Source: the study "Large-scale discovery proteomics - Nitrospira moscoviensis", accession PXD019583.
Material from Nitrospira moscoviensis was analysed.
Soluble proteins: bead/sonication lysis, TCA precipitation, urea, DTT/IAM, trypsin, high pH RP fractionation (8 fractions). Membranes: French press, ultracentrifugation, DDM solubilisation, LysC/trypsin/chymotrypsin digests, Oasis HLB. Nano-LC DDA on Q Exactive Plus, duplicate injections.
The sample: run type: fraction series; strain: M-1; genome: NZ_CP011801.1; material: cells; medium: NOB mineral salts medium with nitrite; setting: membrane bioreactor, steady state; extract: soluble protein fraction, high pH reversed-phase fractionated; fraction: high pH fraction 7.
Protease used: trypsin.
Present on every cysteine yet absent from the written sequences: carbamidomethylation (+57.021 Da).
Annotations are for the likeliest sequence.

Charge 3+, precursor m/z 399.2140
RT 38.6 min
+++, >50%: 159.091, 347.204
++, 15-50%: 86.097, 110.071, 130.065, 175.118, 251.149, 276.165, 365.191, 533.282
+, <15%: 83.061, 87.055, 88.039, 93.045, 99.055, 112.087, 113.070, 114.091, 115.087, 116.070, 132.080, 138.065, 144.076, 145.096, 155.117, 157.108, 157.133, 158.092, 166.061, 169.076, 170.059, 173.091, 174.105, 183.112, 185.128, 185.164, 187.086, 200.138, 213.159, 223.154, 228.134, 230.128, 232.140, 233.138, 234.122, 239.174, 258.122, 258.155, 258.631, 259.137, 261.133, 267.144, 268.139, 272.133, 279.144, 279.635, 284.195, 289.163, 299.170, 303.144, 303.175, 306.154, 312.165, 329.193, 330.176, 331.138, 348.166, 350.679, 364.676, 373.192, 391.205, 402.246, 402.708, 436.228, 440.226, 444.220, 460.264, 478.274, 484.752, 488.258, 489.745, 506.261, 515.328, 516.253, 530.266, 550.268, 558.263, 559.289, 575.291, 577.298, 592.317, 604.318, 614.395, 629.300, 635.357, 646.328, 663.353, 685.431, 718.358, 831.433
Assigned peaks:
- immonium L/I, 86.097
- a1, 87.055
- immonium H, 110.071
- immonium R-NH3, 112.087
- internal AT-CO, 145.096
- y1-H2O, 157.108
- y1-NH3, 158.092
- immonium W, 159.091
- internal AT, 173.091
- y3 2+, 174.105
- y1, 175.118
- a2, 200.138
- internal LH-CO, 223.154
- b2, 228.134
- internal AW-CO, 230.128
- internal LH, 251.149
- internal AW, 258.122
- y2-H2O, 258.155
- y4-NH3 2+, 258.631
- y2-NH3, 259.137
- y4 2+, 267.144
- y2, 276.165
- internal INA, 299.170
- y3-H2O, 329.193
- y3-NH3, 330.176
- y3, 347.204
- b3-NH3, 348.166
- y6-H2O 2+, 350.679
- b3, 365.191
- internal HINA, 436.228
- b4-H2O, 460.264
- b4, 478.274
- y8 2+, 484.752
- y4-NH3, 516.253
- y4, 533.282
- b5-NH3, 575.291
- b5, 592.317
- y5, 604.318
- a6, 635.357
- b6-NH3, 646.328
- b6, 663.353
- y6, 718.358
- y7, 831.433
Possible identities:
  NLHINAWATR (99%)
Mods: none; Share of listed intensity explained: 67%; Cleavages seen: 8 of 9; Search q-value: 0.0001; Stretches of unproven order: N1-L2